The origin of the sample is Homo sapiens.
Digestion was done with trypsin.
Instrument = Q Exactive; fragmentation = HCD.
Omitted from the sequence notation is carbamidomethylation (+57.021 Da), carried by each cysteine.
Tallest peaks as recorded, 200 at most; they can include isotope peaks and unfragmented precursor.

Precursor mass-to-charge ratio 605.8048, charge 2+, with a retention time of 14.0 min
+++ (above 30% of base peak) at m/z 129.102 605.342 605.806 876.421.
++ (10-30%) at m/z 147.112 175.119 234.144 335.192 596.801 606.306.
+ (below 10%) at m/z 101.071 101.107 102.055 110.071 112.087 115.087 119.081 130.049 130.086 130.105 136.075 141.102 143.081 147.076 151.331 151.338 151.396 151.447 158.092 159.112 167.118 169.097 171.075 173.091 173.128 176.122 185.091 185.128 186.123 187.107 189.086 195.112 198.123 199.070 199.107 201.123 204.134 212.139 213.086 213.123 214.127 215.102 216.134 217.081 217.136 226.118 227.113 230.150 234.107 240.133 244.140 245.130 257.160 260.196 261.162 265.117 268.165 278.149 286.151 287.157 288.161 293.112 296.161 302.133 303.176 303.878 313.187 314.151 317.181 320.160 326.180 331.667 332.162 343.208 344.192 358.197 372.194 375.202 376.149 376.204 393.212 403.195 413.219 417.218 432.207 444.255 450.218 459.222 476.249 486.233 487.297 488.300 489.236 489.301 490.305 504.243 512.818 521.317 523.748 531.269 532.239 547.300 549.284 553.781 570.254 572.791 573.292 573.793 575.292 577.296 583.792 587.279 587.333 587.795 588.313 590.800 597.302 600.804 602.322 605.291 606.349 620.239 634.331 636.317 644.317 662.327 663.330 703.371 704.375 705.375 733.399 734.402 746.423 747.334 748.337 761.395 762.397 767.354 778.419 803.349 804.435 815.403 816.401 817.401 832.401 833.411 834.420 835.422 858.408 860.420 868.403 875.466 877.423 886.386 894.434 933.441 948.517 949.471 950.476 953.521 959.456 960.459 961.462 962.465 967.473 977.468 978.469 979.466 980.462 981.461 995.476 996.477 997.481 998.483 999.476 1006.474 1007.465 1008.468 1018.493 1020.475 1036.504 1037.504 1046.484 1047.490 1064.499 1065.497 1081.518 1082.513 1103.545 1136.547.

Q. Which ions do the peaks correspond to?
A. 147.112 -> y1 +K, 234.144 -> y2 +S, 335.192 -> y3 +T, 450.218 -> y4 +D, 549.284 -> y5 +V, 636.317 -> y6 +S, 767.354 -> y7 +M, 868.403 -> y8 +T, 967.473 -> y9 +V, 244.140 -> b2 +SR, 343.208 -> b3 +V, 444.255 -> b4 +T, 575.292 -> b5 +M, 662.327 -> b6 +S, 331.667 -> b6²⁺, 761.395 -> b7 +V, 876.421 -> b8 +D, 977.468 -> b9 +T, 489.236 -> b9²⁺, 1064.499 -> b10 +S, 129.102 -> y1-H2O, 130.086 -> y1-NH3, 216.134 -> y2-H2O, 317.181 -> y3-H2O, 432.207 -> y4-H2O, 949.471 -> y9-H2O, 553.781 -> y10-NH3²⁺, 227.113 -> b2-NH3, 326.180 -> b3-NH3, 644.317 -> b6-H2O, 372.194 -> b7-H2O²⁺, 858.408 -> b8-H2O, 959.456 -> b9-H2O, 1046.484 -> b10-H2O, 523.748 -> b10-H2O²⁺, 547.300 -> a5, 634.331 -> a6, 733.399 -> a7, 1036.504 -> a10, 596.801 -> precursor-H2O²⁺, 605.806 -> precursor²⁺, 159.112 -> internal-SV-CO, 169.097 -> internal-SV-H2O, 171.075 -> internal-TS-H2O, 173.128 -> internal-VT-CO, 187.107 -> internal-SV, 189.086 -> internal-TS, 199.070 -> internal-DT-H2O, 201.123 -> internal-VT, 215.102 -> internal-VD, 217.081 -> internal-DT, 302.133 -> internal-SVD, 314.151 -> internal-VTM-H2O, 332.162 -> internal-VTM, 101.107 -> Imm-K, 112.087 -> Imm-R-NH3, 130.105 -> y1-H2O iso1, 217.136 -> y2-H2O iso1, 597.302 -> precursor-H2O²⁺ iso1, 606.306 -> precursor²⁺ iso1, 663.330 -> b6 iso1, 734.402 -> a7 iso1, 762.397 -> b7 iso1, 877.423 -> b8 iso1, 950.476 -> y9-H2O iso1, 960.459 -> b9-H2O iso1, 978.469 -> b9 iso1, 979.466 -> b9 iso2, 1037.504 -> a10 iso1, 1047.490 -> b10-H2O iso1, 1065.497 -> b10 iso1

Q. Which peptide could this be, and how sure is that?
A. SRVTMSVDTSK [90%]